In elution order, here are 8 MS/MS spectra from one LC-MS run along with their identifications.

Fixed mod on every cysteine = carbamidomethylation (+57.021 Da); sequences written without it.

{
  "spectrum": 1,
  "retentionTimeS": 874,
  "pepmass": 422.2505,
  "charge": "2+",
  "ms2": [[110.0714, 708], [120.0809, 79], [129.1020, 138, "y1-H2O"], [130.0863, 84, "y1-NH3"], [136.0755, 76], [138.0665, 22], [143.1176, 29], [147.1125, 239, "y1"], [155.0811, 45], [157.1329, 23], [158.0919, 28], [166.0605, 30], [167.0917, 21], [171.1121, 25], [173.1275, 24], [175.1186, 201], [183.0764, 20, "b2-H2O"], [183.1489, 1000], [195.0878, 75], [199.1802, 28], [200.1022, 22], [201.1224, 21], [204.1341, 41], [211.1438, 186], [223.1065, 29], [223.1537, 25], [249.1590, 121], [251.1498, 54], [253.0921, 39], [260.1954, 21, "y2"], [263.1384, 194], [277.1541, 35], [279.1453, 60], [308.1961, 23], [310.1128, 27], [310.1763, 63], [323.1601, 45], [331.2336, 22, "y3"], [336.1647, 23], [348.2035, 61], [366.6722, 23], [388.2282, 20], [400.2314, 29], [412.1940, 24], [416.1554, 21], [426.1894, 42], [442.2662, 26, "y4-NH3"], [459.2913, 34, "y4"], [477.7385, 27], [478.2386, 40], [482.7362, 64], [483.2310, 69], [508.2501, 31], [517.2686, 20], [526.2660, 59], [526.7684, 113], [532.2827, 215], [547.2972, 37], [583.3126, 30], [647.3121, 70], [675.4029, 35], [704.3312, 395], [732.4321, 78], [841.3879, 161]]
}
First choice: EAAIQAIK - probable

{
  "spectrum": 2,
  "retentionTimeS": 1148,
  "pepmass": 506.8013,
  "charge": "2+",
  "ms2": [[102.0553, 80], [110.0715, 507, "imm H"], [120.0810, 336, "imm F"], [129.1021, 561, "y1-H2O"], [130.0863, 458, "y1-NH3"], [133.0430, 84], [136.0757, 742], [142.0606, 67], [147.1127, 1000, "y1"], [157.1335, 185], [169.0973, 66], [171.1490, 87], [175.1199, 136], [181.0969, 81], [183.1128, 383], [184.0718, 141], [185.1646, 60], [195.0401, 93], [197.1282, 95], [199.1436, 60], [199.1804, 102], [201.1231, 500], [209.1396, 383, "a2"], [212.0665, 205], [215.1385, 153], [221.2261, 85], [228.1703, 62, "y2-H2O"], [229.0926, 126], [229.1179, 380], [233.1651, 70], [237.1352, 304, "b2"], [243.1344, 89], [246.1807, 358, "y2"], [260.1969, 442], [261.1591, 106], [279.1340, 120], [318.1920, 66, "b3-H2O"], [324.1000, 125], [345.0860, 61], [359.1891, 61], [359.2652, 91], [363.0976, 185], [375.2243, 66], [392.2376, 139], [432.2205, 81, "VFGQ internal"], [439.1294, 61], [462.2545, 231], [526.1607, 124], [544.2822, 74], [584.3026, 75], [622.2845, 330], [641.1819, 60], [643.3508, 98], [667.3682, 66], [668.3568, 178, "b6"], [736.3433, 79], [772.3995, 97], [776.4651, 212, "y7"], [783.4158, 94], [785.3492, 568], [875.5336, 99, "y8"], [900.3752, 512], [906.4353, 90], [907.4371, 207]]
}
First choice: HVVFGQVVK - secure
Source protein: Peptidyl-prolyl cis-trans isomerase CYP18-4 (CYP18-4, Q42406)
Location: 133-141

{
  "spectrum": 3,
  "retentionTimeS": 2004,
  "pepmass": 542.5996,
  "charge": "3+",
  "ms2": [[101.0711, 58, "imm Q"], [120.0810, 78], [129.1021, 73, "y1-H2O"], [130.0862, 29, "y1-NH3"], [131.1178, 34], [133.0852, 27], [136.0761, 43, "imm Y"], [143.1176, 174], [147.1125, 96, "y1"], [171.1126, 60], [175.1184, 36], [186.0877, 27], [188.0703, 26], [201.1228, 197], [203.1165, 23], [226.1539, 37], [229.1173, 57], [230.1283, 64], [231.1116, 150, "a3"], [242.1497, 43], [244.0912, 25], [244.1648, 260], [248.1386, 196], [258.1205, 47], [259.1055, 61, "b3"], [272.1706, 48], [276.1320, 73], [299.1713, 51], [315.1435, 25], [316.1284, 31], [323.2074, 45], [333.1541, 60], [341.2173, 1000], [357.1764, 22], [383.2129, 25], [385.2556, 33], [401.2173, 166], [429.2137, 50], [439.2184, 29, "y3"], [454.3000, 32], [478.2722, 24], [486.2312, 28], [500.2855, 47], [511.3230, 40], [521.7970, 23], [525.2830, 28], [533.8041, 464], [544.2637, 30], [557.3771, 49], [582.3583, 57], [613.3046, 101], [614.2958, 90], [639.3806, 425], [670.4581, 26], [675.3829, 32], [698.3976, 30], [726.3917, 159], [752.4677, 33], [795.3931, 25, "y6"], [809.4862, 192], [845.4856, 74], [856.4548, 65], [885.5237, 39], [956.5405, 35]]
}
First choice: SNGQM(+15.99)LAINEIYEK - probable
Further peaks fit a co-eluting peptide: QFGIGGALPPK [z=2] - y2 244.1648, b2 276.1320, b3 333.1541, y3 341.2173, y4 454.3000, y6 582.3583, y7 639.3806, y8 752.4677, y9 809.4862

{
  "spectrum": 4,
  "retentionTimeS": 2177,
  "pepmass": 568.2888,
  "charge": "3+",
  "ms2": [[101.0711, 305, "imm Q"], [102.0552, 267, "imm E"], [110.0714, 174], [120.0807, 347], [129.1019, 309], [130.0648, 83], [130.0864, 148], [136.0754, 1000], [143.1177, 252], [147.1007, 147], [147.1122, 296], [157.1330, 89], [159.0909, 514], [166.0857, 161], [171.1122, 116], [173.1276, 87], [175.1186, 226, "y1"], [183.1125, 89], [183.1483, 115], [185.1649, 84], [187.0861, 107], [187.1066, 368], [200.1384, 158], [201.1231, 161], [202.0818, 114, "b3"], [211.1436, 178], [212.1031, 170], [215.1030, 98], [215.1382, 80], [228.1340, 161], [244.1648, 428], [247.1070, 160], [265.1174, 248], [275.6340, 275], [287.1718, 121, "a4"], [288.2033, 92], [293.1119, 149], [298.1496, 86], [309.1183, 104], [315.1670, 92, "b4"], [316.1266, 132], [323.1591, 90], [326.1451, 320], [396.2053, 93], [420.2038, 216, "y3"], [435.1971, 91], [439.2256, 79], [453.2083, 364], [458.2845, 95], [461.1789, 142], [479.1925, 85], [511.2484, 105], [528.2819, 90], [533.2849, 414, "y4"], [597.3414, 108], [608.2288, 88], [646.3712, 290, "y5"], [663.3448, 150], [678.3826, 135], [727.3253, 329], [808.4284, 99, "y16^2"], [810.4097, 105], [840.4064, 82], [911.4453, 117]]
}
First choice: SGGIQGGISNGEIINMR - probable

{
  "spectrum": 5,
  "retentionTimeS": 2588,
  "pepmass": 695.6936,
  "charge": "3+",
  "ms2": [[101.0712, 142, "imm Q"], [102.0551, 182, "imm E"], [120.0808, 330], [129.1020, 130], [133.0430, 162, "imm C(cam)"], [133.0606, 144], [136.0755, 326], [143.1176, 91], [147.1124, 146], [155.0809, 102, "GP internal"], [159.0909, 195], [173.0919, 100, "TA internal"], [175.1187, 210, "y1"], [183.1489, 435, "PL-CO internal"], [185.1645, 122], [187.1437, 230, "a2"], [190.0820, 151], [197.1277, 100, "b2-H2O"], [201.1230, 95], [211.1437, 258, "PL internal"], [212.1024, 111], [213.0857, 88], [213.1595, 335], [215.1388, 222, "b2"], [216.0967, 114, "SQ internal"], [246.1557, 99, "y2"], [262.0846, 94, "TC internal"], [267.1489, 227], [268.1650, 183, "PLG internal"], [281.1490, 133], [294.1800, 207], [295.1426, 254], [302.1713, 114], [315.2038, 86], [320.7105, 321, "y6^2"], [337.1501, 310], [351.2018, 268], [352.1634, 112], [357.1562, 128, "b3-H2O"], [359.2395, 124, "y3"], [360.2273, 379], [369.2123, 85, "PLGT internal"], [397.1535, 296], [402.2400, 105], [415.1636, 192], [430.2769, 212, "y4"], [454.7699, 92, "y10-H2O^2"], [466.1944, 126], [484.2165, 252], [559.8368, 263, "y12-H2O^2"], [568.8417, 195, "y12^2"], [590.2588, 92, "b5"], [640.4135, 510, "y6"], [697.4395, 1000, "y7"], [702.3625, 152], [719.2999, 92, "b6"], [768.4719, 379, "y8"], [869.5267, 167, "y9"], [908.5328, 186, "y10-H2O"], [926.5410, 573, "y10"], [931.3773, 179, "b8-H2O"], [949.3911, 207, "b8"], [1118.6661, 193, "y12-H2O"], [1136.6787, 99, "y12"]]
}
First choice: ITCSQETEPLGTAGPLALAR - secure

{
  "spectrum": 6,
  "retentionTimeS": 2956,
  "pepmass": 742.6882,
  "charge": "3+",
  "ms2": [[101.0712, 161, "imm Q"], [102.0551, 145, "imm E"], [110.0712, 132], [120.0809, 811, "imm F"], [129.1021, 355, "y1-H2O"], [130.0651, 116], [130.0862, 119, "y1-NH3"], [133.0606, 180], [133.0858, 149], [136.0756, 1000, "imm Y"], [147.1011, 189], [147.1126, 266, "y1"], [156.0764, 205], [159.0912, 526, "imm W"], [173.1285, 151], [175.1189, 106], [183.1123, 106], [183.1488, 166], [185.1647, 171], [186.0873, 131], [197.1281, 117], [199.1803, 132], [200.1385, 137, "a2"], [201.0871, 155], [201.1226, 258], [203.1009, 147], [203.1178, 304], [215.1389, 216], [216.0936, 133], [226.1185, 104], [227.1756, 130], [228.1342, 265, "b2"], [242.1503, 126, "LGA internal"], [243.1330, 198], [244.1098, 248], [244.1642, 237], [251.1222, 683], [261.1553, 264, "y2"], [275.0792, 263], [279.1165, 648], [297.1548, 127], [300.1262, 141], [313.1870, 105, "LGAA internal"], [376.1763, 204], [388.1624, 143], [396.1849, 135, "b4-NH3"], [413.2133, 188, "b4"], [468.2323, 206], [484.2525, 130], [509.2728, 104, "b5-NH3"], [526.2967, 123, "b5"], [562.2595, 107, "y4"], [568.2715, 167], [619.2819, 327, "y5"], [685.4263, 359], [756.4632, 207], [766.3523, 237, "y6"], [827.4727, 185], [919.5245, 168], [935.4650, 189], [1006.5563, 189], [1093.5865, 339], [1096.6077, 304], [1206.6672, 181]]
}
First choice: INGQILGAAEYDNTFGWDNK - probable

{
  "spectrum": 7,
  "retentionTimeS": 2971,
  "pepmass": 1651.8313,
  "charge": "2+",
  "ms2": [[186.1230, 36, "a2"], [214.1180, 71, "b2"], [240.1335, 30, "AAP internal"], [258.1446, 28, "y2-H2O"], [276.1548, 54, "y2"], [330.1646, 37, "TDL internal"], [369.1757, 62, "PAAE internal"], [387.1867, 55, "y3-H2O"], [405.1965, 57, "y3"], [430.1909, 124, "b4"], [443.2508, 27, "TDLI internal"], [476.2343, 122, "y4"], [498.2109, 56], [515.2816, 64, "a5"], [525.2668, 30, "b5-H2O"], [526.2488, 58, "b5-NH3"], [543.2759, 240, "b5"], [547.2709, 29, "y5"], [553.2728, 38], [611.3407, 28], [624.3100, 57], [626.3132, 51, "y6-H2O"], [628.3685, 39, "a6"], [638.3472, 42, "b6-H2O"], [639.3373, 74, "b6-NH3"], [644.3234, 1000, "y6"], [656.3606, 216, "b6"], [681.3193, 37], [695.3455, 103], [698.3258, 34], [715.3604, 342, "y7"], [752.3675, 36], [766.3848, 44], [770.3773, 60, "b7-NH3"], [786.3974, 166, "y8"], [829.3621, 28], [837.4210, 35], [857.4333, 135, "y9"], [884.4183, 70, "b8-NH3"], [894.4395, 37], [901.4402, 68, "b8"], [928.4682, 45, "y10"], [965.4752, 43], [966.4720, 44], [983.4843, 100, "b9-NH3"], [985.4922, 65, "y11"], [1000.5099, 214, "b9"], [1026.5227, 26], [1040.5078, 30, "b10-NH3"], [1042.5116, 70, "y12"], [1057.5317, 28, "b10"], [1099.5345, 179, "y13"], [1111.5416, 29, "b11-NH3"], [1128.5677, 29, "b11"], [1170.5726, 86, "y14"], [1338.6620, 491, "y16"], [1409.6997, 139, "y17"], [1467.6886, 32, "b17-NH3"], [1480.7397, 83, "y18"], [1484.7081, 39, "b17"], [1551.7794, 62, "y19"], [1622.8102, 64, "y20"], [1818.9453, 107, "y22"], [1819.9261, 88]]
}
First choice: NVTDLIMNVGAGGGGGAPVAAAAPAAGGGAAAAPAAEEK - secure
Source protein: Large ribosomal subunit protein P1w (RPP1A, Q8LCW9)
Location: 55-93

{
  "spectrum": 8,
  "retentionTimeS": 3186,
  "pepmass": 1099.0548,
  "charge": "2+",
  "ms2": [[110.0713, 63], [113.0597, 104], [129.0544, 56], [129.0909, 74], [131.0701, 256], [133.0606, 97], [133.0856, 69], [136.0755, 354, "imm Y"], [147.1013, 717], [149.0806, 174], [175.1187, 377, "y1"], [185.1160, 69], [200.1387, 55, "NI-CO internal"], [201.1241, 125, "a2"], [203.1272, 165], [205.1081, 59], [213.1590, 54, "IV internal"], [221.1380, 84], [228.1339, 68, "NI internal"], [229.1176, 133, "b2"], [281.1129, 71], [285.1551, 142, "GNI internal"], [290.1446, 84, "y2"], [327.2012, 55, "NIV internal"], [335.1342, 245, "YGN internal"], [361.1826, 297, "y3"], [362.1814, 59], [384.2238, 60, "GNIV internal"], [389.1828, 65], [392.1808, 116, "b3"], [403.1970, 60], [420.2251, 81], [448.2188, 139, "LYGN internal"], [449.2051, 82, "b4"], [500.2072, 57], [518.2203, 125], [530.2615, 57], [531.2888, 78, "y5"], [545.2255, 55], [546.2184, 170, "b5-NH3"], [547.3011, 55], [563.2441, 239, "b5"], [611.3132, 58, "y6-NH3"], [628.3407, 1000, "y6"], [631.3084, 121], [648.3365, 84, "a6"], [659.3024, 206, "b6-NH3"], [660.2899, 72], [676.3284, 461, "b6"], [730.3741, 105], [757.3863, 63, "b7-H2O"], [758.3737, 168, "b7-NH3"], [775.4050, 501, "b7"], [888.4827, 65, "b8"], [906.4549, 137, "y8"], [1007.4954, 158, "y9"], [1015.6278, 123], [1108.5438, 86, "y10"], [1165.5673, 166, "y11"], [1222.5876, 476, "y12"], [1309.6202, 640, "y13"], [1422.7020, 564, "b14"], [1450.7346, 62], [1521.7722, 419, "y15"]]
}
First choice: DLYGNIVLSGGTTMFPGIADR - secure

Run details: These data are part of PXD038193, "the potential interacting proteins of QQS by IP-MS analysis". Biological source: Arabidopsis thaliana. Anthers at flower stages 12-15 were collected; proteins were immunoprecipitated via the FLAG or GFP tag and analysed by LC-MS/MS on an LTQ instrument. Sample details: material: anthers; time: flower stage 12-15; genotype: QQS overexpression (35S:QQS-GFP); extract: anti-GFP immunoprecipitation. Protein cleavage by trypsin. Spectra were recorded on LTQ using HCD fragmentation.